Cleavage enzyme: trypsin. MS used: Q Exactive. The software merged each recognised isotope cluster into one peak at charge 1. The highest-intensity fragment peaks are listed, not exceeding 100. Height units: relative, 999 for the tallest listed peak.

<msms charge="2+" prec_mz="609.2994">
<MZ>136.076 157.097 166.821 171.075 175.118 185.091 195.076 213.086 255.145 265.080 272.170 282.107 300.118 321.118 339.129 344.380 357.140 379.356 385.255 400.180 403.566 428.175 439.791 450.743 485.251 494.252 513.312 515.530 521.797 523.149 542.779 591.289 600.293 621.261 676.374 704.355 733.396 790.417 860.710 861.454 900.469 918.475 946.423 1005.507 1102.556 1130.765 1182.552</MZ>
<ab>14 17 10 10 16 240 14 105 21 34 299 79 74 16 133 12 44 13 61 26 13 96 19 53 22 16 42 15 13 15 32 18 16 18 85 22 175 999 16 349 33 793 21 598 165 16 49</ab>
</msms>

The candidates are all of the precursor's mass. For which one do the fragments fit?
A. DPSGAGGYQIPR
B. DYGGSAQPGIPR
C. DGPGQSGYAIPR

Answer: A

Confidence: 99%
Marked peaks:
790.417 → y7
918.475 → y9
1005.507 → y10
861.454 → y8
272.170 → y2
185.091 → a2
733.396 → y6
1102.556 → y11
339.129 → b4-18
213.086 → b2
428.175 → b5
676.374 → y5
282.107 → b3-18
300.118 → b3
385.255 → y3
357.140 → b4
513.312 → y4
542.779 → y11-18^2+
400.180 → a5
946.423 → b10
255.145 → y2-17
175.118 → y1
600.293 → precursor-18^2+
494.252 → y10-18^2+
136.076 → imm(Y)
195.076 → b2-18